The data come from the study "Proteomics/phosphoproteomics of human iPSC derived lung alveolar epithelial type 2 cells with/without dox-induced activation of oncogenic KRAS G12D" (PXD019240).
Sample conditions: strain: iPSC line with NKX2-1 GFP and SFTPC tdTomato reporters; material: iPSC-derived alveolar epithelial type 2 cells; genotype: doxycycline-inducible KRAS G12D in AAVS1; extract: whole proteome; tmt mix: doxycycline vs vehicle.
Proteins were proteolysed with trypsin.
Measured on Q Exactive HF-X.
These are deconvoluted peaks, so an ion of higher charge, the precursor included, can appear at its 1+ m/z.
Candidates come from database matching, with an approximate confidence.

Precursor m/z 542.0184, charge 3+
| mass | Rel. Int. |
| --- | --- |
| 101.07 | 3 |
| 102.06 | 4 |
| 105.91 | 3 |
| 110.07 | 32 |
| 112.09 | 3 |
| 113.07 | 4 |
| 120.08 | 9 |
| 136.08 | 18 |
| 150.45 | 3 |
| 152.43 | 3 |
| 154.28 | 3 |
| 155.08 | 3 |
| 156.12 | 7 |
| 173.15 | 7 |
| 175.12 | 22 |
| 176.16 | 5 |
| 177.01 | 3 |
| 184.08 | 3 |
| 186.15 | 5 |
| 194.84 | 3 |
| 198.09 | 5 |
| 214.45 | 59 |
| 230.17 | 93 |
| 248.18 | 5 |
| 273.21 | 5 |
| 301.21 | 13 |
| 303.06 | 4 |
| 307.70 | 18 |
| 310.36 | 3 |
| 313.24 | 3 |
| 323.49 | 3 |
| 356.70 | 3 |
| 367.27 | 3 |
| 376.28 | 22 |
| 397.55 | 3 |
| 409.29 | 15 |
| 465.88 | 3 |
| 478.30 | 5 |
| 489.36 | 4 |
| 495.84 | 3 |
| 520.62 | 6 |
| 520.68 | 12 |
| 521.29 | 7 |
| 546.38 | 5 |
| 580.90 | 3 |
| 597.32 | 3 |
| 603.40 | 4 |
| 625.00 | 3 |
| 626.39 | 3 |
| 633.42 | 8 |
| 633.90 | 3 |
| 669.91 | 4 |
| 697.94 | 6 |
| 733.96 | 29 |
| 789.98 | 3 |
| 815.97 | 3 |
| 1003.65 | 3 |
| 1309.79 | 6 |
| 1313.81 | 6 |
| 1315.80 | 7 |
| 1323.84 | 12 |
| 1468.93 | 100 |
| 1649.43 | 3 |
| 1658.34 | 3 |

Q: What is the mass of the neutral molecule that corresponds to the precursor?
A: 1623.033 Da [(m/z − 1.00728) × 3].

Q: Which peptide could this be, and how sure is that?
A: [+229.1629]-AYGLK[+229.1629]SGLK[+229.1629]
Chance of being right: 99%

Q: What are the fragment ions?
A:
136.08: immonium Y
230.17: intact tag
273.21: a(1)
301.21: b(1)
376.28: y(1)
489.36: y(2)
495.84: y(5) 2+
521.29: b(3)
546.38: y(3)
580.90: y(7) 2+
633.42: y(4)
1323.84: y(8)

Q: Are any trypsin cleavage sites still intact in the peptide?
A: Uncut after K5; total 1.